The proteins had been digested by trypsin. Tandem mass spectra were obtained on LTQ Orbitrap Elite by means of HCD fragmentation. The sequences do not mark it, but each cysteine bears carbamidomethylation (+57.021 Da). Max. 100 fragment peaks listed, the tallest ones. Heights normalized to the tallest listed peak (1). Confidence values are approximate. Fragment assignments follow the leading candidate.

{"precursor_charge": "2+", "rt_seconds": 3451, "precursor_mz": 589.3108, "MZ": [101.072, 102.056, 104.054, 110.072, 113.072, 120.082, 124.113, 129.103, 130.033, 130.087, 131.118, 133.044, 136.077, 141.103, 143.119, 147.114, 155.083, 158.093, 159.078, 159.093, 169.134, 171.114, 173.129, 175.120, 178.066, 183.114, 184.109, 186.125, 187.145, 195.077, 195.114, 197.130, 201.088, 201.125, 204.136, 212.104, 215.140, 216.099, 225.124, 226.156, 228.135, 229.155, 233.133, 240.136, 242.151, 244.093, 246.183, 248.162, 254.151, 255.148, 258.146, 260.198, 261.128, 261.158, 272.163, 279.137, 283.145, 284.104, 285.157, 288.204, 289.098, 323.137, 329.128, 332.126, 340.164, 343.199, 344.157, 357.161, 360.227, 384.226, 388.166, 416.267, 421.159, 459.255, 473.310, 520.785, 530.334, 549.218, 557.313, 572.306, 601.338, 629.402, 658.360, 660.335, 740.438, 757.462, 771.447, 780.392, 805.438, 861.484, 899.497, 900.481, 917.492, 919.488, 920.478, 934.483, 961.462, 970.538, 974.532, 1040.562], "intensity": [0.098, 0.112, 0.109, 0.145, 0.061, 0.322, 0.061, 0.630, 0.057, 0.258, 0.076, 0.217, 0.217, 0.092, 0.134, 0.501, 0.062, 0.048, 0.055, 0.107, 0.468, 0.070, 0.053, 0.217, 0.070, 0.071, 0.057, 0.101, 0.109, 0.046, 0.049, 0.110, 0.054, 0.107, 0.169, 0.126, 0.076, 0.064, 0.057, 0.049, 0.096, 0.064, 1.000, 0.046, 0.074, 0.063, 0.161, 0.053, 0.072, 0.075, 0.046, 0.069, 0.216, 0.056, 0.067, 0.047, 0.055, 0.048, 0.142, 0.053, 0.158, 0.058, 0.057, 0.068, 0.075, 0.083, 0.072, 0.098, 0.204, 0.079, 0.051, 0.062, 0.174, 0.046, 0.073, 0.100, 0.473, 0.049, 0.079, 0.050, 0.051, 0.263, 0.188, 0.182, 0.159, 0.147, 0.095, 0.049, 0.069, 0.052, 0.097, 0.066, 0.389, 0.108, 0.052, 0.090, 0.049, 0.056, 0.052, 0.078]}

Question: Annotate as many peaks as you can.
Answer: 101.07 Imm-Q | 104.05 Imm-M | 129.10 y1-H2O | 130.09 y1-NH3 | 133.04 Imm-C(cam) | 147.11 y1 | 197.13 b2-CH4SO | 229.16 y2-NH3 | 233.13 a2 | 246.18 y2 | 261.13 b2 | 285.16 internal QVG | 343.20 y3-NH3 | 357.16 b3-CH4SO | 360.23 y3 | 384.23 internal VGLN | 388.17 internal CQV | 421.16 b3 | 459.26 y8++ | 473.31 y4 | 530.33 y5 | 549.22 b4 | 557.31 parent-CH4SO++ | 629.40 y6 | 740.44 y7-NH3 | 757.46 y7 | 917.49 y8

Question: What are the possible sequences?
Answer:
- M(ox)LCQVGLNVK (0.99)